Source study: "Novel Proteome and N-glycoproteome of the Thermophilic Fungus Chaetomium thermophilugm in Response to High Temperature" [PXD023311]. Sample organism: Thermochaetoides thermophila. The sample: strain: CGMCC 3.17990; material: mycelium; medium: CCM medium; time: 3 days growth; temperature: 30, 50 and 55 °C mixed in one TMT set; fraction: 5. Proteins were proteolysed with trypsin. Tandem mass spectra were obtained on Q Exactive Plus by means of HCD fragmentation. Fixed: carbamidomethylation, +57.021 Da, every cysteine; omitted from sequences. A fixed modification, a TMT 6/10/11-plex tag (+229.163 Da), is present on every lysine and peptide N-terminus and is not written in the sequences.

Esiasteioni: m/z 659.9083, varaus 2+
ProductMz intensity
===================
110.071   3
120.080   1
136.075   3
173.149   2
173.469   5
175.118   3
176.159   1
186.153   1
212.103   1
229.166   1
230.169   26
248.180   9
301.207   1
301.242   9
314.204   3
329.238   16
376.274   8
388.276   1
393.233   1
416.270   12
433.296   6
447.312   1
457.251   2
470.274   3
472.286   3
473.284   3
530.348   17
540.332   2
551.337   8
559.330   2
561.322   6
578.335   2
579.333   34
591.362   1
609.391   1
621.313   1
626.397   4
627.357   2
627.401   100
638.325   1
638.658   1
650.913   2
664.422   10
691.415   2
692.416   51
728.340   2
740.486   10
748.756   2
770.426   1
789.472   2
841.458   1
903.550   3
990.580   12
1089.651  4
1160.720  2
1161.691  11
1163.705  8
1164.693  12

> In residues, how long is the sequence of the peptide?
8 residues in total.

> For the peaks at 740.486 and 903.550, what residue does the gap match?
Subtraction gives 163.064, which matches the residue mass of tyrosine (Y) (163.063).

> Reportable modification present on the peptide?
None.

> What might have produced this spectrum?
VSYLPPGK (99%)

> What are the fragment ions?
m/z 376.274: y1+
m/z 433.296: y2+
m/z 530.348: y3+
m/z 627.401: y4+
m/z 314.204: y4++
m/z 740.486: y5+
m/z 903.550: y6+
m/z 990.580: y7+
m/z 329.238: b1+
m/z 416.270: b2+
m/z 579.333: b3+
m/z 692.416: b4+
m/z 789.472: b5+
m/z 609.391: y4-H2O+
m/z 561.322: b3-H2O+
m/z 301.242: a1+
m/z 388.276: a2+
m/z 551.337: a3+
m/z 664.422: a4+
m/z 136.075: Y immonium
m/z 230.169: whole tag

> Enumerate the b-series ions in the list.
b1, b2, b3, b4 and b5.

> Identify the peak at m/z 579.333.
The signal at m/z 579.333 is annotated b3+: the first 3 residues (VSY), charge 1+.

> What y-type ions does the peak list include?
y1, y2, y3, y4, y5, y6 and y7.

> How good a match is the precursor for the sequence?
m/z (calc) = 659.9104; error = -3.2 ppm.